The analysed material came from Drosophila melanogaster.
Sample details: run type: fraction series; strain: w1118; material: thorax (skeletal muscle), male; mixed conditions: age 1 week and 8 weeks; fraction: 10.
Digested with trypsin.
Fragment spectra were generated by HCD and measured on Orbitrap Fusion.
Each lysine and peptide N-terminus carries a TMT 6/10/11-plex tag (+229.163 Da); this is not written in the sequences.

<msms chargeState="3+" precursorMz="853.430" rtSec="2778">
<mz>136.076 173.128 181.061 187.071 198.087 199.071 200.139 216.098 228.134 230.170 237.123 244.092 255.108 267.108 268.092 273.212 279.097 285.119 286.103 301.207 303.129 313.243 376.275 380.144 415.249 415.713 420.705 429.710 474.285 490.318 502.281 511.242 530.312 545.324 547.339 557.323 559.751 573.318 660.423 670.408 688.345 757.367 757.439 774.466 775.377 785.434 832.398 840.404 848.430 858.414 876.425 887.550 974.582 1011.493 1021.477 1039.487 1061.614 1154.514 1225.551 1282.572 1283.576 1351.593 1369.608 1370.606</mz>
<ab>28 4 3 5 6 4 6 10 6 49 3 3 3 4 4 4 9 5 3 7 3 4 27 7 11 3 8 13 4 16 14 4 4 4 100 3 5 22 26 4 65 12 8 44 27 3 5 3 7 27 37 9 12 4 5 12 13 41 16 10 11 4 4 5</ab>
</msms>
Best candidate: ANSADSTYDAGSQSSINIGNK - near certain, 99%
Modified residues: only the fixed ones | Share of listed intensity explained: 90% | Precursor neutral mass: 2557.268 Da
Peak annotations: 136.08 immonium Y | 187.07 internal-AD | 198.09 internal-SQ-H2O | 200.14 internal-IN-CO | 216.10 internal-SQ | 228.13 internal-IN | 230.17 whole tag | 244.09 internal-DAG | 273.21 a1 | 279.10 internal-YD | 285.12 internal-SQS-H2O | 301.21 b1 | 303.13 internal-SQS | 376.28 y1 | 380.14 internal-TYD | 415.25 b2 | 474.29 a3 | 490.32 y2 | 502.28 b3 | 530.31 y3-NH3 | 545.32 a4 | 547.34 y3 | 573.32 b4 | 660.42 y4 | 688.35 b5 | 757.37 b6-H2O | 757.44 y5-NH3 | 774.47 y5 | 775.38 b6 | 848.43 a7 | 858.41 b7-H2O | 876.43 b7 | 887.55 y6 | 974.58 y7 | 1011.49 a8 | 1021.48 b8-H2O | 1039.49 b8 | 1061.61 y8 | 1154.51 b9 | 1225.55 b10 | 1282.57 b11 | 1283.58 b11 iso1 | 1351.59 b12-H2O | 1369.61 b12 | 1370.61 b12 iso1